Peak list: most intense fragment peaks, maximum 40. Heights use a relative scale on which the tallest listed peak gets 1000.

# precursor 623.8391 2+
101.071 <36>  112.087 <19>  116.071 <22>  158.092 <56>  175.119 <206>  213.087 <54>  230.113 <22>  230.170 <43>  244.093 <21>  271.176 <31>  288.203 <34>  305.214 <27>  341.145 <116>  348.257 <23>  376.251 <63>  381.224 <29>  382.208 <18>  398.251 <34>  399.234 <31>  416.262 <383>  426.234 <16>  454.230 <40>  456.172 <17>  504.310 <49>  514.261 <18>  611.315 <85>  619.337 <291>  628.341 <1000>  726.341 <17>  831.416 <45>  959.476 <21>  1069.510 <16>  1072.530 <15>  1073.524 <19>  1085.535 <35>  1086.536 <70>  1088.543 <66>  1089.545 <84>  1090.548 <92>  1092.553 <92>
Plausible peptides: {"(tmtpro)-AQDPDQLR": 0.99}
Mods: a TMTpro tag on the N-terminus
Formula: C46[13C]7H88N14[15N]2O18
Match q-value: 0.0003
Protein match: Dipeptidyl peptidase 3 (DPP3, Q9NY33)
Protein positions: 69-76
Taxon: Homo sapiens
Measured neutral mass: 1245.664 Da
Order taken from the database: P4-D5
Fragment ions:
101.07 immonium Q
112.09 immonium R-NH3
158.09 y1-NH3
175.12 y1
213.09 internal DP
244.09 internal QD
271.18 y2-NH3
288.20 y2
305.21 intact tag
341.15 internal QDP
348.26 a1
376.25 b1
398.25 y3-H2O
399.23 y3-NH3
416.26 y3
454.23 internal PDQL
456.17 internal QDPD
504.31 b2
514.26 y4-NH3
611.32 y5-NH3
619.34 b3
628.34 y5
726.34 y6-NH3
831.42 b5
959.48 b6

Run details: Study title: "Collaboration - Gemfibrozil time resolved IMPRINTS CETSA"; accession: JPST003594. Species: Homo sapiens. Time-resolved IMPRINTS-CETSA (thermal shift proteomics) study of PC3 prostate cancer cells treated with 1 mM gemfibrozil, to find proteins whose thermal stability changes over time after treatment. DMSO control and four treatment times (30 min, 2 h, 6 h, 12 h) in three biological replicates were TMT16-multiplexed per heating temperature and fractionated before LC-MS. The protease used was trypsin. MS instrument: Q Exactive | fragmentation: HCD.